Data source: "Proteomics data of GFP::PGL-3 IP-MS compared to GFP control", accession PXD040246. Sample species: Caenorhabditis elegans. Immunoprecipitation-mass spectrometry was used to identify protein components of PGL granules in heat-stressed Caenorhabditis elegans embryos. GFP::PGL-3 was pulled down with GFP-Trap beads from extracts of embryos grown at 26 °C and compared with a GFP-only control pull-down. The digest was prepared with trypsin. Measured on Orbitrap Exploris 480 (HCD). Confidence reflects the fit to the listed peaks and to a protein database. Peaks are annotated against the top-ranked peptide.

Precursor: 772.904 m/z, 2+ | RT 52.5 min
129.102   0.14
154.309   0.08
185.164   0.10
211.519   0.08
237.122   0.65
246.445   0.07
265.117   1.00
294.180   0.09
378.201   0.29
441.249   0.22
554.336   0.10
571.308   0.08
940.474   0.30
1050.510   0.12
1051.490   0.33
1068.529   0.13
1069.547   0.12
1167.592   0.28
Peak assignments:
294.180  y(2)
441.249  y(3)
554.336  y(4)
940.474  y(8)
1068.529  y(9)
1167.592  y(10)
265.117  b(2)
378.201  b(3)
129.102  y(1)-H2O
1050.510  y(9)-H2O
237.122  a(2)
Proposed sequence: TYIVQDGDVIFFK 99%
Modifications: none; Theoretical neutral mass: 1543.7922 Da; Matched intensity: 79%; Bonds covered: 7 of 12; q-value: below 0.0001; Source protein: Obg-like ATPase 1 (ola-1, P91917); Protein positions: 371-383; Measured neutral mass: 1543.793 Da